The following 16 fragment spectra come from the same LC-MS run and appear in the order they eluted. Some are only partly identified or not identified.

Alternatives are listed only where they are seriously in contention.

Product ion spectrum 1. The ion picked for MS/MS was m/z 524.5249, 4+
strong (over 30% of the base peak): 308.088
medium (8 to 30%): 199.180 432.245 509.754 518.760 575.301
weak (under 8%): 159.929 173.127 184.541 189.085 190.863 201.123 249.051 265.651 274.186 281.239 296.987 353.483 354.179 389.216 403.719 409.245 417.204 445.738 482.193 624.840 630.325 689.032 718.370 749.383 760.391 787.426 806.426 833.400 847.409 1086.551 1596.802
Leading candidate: NDRIHAVTELVEGQTPSTK, good, 90%
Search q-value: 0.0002; Taxon: Mycolicibacterium smegmatis
Assignments: 432.245 -> y_4; 718.370 -> y_7; 847.409 -> y_8; 1596.802 -> y_15; 354.179 -> b_6 2+; 806.426 -> b_7; 403.719 -> b_7 2+; 518.760 -> b_9 2+; 575.301 -> b_10 2+; 624.840 -> b_11 2+; 509.754 -> b_9-H2O 2+

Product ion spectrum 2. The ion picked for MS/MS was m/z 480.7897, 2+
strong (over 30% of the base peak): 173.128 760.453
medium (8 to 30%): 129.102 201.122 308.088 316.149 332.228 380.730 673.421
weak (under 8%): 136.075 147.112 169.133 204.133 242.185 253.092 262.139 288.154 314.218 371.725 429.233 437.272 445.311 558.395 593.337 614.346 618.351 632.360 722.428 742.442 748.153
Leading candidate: SLSDLLKGK, firm, 99%
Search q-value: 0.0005; Taxon: Mycolicibacterium smegmatis
Assignments: 147.112 -> y_1; 204.133 -> y_2; 332.228 -> y_3; 445.311 -> y_4; 558.395 -> y_5; 673.421 -> y_6; 760.453 -> y_7; 380.730 -> y_7 2+; 437.272 -> y_8 2+; 201.122 -> b_2; 288.154 -> b_3; 129.102 -> y_1-H2O; 314.218 -> y_3-H2O; 742.442 -> y_7-H2O; 371.725 -> y_7-H2O 2+; 173.128 -> a_2; 242.185 -> LK internal; 316.149 -> LSD internal; 429.233 -> LSDL internal

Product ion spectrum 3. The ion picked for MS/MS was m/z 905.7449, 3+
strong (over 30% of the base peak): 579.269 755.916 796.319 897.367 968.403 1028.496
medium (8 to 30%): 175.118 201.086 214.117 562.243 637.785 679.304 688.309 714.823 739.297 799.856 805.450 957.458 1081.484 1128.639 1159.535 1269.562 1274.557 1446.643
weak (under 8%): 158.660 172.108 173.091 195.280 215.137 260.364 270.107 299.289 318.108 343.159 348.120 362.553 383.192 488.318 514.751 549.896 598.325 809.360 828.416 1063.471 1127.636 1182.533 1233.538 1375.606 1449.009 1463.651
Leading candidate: VNVERTEEAMDTASTIATGC[Carbamidomethyl]PFC[Carbamidomethyl]R, firm, 99%
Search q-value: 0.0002; Taxon: Mycolicibacterium smegmatis
Assignments: 175.118 -> y_1; 579.269 -> y_4; 739.297 -> y_5; 796.319 -> y_6; 897.367 -> y_7; 968.403 -> y_8; 1081.484 -> y_9; 1182.533 -> y_10; 1269.562 -> y_11; 214.117 -> b_2; 598.325 -> b_5; 828.416 -> b_7; 957.458 -> b_8; 1028.496 -> b_9; 514.751 -> b_9 2+; 1159.535 -> b_10; 1274.557 -> b_11; 637.785 -> b_11 2+; 1375.606 -> b_12; 688.309 -> b_12 2+; 1446.643 -> b_13; 562.243 -> y_4-NH3; 1063.471 -> y_9-H2O; 679.304 -> b_12-H2O 2+; 714.823 -> b_13-H2O 2+; 809.360 -> b_15-NH3 2+; 173.091 -> TA internal; 201.086 -> EA internal; 215.137 -> TI internal; 318.108 -> AMD internal; 343.159 -> NVE internal; 348.120 -> MDT internal

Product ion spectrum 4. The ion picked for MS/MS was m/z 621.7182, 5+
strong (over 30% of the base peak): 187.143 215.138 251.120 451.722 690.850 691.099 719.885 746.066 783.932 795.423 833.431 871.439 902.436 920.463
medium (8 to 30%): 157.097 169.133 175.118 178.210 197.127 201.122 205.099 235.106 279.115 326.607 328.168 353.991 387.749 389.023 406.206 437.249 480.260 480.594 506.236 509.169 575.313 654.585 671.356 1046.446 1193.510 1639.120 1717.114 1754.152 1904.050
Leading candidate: LTMFDDFGGRVPSDKPPIKTPGELAMER, good, 90%
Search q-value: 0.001; Taxon: Mycolicibacterium smegmatis
Assignments: 175.118 -> y_1; 506.236 -> y_4; 902.436 -> y_8; 451.722 -> y_8 2+; 671.356 -> y_12 2+; 719.885 -> y_13 2+; 480.260 -> y_13 3+; 783.932 -> y_14 2+; 871.439 -> y_24 3+; 920.463 -> y_25 3+; 215.138 -> b_2; 197.127 -> b_2-H2O; 328.168 -> b_3-H2O; 187.143 -> a_2; 251.120 -> MF-CO internal; 279.115 -> MF internal; 509.169 -> MFDD internal; 480.594 -> y_13 3+ isotope

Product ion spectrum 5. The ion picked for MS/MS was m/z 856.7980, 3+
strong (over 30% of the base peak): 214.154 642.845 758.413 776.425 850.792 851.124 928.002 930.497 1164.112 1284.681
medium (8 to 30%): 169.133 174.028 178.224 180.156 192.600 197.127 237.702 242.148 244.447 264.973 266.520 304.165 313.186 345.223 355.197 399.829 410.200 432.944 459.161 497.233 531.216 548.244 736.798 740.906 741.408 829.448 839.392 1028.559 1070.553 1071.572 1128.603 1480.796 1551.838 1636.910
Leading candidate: QLANSSIGFVAPVPEKTAGAVADAVR, good, 90%
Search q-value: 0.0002
Assignments: 345.223 -> y_3; 758.413 -> y_8; 829.448 -> y_9; 930.497 -> y_10; 642.845 -> y_13 2+; 1480.796 -> y_15; 740.906 -> y_15 2+; 1551.838 -> y_16; 776.425 -> y_16 2+; 928.002 -> y_19 2+; 1071.572 -> y_22 2+; 1128.603 -> y_23 2+; 1164.112 -> y_24 2+; 242.148 -> b_2; 313.186 -> b_3; 1284.681 -> b_13; 410.200 -> b_4-NH3; 497.233 -> b_5-NH3; 1070.553 -> b_11-H2O; 214.154 -> a_2; 850.792 -> prec-H2O 3+; 851.124 -> prec-NH3 3+; 169.133 -> PV-CO internal; 197.127 -> PV internal; 304.165 -> GFV internal; 355.197 -> PEK internal; 741.408 -> y_15 2+ isotope

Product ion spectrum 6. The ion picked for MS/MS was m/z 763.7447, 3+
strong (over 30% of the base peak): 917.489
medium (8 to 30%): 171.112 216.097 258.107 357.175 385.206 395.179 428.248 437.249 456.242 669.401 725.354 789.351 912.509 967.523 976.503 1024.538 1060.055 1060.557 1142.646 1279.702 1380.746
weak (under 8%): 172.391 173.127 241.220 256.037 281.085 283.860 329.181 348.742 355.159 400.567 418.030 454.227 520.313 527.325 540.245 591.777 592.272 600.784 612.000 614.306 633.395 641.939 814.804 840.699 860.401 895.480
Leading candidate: VAADVPAADVTHGQVVELITAGR, good, 90%
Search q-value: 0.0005; Taxon: Mycolicibacterium smegmatis
Assignments: 1142.646 -> y_11; 1279.702 -> y_12; 1380.746 -> y_13; 917.489 -> y_18 2+; 1024.538 -> y_20 2+; 1060.055 -> y_21 2+; 171.112 -> b_2; 357.175 -> b_4; 456.242 -> b_5; 329.181 -> a_4; 428.248 -> a_5; 258.107 -> AAD internal; 355.159 -> PAAD internal; 454.227 -> PAADV internal; 1060.557 -> y_21 2+ isotope

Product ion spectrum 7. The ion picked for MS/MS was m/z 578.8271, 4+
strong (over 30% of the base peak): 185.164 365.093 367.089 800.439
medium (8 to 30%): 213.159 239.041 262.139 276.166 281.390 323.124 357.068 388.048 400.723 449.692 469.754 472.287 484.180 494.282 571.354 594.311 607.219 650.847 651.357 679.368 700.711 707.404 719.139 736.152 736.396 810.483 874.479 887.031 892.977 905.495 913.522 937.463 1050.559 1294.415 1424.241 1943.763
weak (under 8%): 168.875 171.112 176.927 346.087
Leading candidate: VLTTLAAHDGVALHLPTLWQR, tentative, 60%
Assignments: 800.439 -> y_6; 400.723 -> y_6 2+; 913.522 -> y_7; 892.977 -> y_16 2+; 1050.559 -> y_19 2+; 700.711 -> y_19 3+; 213.159 -> b_2; 185.164 -> a_2

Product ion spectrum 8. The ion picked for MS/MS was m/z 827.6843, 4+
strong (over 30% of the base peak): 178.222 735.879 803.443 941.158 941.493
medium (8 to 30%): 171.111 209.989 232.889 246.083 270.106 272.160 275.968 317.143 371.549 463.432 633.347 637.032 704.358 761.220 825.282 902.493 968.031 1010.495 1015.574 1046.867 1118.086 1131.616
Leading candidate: GITSQPEYVVGDQPKFTMVVTNIGLVAC[Carbamidomethyl]KR, tentative, 60%
Assignments: 633.347 -> y_5; 803.443 -> y_7; 1131.616 -> y_10; 941.158 -> y_25 3+; 171.111 -> b_2; 272.160 -> b_3; 317.143 -> TSQ internal; 941.493 -> y_25 3+ isotope

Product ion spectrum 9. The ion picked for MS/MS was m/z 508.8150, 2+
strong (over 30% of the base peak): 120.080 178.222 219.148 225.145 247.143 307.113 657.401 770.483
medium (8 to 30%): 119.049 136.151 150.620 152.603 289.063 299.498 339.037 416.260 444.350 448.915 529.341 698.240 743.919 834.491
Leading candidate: FVLGALAGLR, good, 90%
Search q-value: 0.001
Assignments: 416.260 -> y_4; 529.341 -> y_5; 657.401 -> y_7; 770.483 -> y_8; 247.143 -> b_2; 219.148 -> a_2; 120.080 -> imm(F)

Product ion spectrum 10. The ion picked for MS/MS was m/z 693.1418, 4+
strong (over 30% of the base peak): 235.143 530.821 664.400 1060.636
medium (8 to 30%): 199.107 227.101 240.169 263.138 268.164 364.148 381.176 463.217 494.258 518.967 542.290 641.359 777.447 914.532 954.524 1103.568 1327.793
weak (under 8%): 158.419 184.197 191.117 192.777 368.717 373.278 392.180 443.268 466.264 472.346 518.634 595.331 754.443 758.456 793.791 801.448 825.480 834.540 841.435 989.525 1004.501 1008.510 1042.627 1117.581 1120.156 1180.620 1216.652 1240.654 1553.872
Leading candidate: VYEAIVKGENIPEPGIPESFKVLLK, good, 90%
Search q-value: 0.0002; Taxon: Mycolicibacterium smegmatis
Assignments: 373.278 -> y_3; 472.346 -> y_4; 834.540 -> y_7; 1060.636 -> y_9; 530.821 -> y_9 2+; 1327.793 -> y_12; 664.400 -> y_12 2+; 443.268 -> y_12 3+; 777.447 -> y_14 2+; 518.634 -> y_14 3+; 263.138 -> b_2; 392.180 -> b_3; 463.217 -> b_4; 989.525 -> b_9; 1103.568 -> b_10; 1216.652 -> b_11; 1042.627 -> y_9-H2O; 825.480 -> y_15-NH3 2+; 235.143 -> a_2; 199.107 -> PE-CO internal; 227.101 -> PE internal; 268.164 -> PGI internal; 364.148 -> YEA internal; 381.176 -> PEPG internal; 494.258 -> PEPGI internal; 518.967 -> y_14 3+ isotope

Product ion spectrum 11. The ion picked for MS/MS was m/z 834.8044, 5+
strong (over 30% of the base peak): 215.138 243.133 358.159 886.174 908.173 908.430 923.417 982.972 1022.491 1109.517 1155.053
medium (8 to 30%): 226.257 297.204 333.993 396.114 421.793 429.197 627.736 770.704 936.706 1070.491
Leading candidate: LEDALSGASVEHTIEFYPAGHGFAVPDHLSVYDEAAAQR, tentative, 60%
Assignments: 923.417 -> y_8; 1022.491 -> y_9; 1109.517 -> y_10; 243.133 -> b_2; 358.159 -> b_3; 429.197 -> b_4; 215.138 -> a_2

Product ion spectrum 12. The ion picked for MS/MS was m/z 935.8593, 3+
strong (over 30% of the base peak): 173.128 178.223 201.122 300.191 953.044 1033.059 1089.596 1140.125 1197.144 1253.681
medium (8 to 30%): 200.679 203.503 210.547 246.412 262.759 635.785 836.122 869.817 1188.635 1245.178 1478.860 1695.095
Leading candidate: SLVLNTLC[Carbamidomethyl]PHLARPVPFIYPLQTR, good, 90%
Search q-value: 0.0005
Assignments: 953.044 -> y_16 2+; 1033.059 -> y_17 2+; 1089.596 -> y_18 2+; 1140.125 -> y_19 2+; 1197.144 -> y_20 2+; 1253.681 -> y_21 2+; 836.122 -> y_21 3+; 201.122 -> b_2; 300.191 -> b_3; 1188.635 -> y_20-NH3 2+; 1245.178 -> y_21-NH3 2+; 173.128 -> a_2

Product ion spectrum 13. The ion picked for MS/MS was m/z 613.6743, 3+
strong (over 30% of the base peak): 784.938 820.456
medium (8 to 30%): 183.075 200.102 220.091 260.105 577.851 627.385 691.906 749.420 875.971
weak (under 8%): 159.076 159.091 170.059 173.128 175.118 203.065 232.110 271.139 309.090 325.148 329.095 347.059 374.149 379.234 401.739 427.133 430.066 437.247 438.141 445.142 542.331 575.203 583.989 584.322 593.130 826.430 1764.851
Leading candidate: AQAADEVAALRAELAALR, good, 90%
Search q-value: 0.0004
Assignments: 175.118 -> y_1; 542.331 -> y_10 2+; 577.851 -> y_11 2+; 627.385 -> y_12 2+; 691.906 -> y_13 2+; 749.420 -> y_14 2+; 784.938 -> y_15 2+; 820.456 -> y_16 2+; 200.102 -> b_2; 271.139 -> b_3; 875.971 -> y_17-NH3 2+; 183.075 -> b_2-NH3; 325.148 -> b_4-NH3

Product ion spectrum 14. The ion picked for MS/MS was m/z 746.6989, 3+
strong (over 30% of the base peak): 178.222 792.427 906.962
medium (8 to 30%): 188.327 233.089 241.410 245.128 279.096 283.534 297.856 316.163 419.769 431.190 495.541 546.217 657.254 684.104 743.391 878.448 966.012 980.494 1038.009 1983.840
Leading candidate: YDFGGDVNVVESYVSYLRR, good, 90%
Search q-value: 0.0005; Taxon: Mycolicibacterium smegmatis
Assignments: 792.427 -> y_13 2+; 878.448 -> y_15 2+; 906.962 -> y_16 2+; 980.494 -> y_17 2+; 1038.009 -> y_18 2+; 279.096 -> b_2

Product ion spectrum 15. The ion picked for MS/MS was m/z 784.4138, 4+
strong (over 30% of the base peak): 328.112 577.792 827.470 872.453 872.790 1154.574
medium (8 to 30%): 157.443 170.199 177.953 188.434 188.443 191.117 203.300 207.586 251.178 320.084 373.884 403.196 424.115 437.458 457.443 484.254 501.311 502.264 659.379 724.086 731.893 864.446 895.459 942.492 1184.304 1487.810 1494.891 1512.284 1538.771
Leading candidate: AFTTVPPELADQLKDLQIPDDPASAIAAAR, tentative, 60%
Assignments: 501.311 -> y_5; 659.379 -> y_7; 827.470 -> y_9; 942.492 -> y_10; 1154.574 -> y_12; 577.792 -> y_12 2+; 872.453 -> y_25 3+; 403.196 -> b_4-H2O; 502.264 -> b_5-H2O; 191.117 -> a_2; 328.112 -> PDD internal; 872.790 -> y_25 3+ isotope

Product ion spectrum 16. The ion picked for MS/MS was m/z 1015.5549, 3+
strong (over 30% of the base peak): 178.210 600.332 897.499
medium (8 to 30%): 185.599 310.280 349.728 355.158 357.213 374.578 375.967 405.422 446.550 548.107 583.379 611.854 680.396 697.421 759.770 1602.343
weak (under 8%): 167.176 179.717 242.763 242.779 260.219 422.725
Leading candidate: IGSLVINPGGPGESGVESALSLLPSLPQEVK, tentative, 60%
Assignments: 600.332 -> y_5; 357.213 -> y_6 2+; 897.499 -> y_8; 583.379 -> b_6; 697.421 -> b_7; 680.396 -> b_7-NH3; 355.158 -> PQE internal

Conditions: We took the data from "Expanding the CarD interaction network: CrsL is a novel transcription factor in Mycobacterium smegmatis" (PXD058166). The sample was prepared from Mycolicibacterium smegmatis. The sample: material: cells; genotype: CarD-FLAG; treatment: anhydrotetracycline induction; dose: 1 ng/mL anhydrotetracycline; time: stationary phase (24 h); medium: Middlebrook 7H9 with 0.2% glycerol and 0.05% Tween 80; extract: anti-FLAG immunoprecipitation eluate. The peptides result from digestion with trypsin. Instrument: Orbitrap Fusion Lumos; fragmentation: HCD.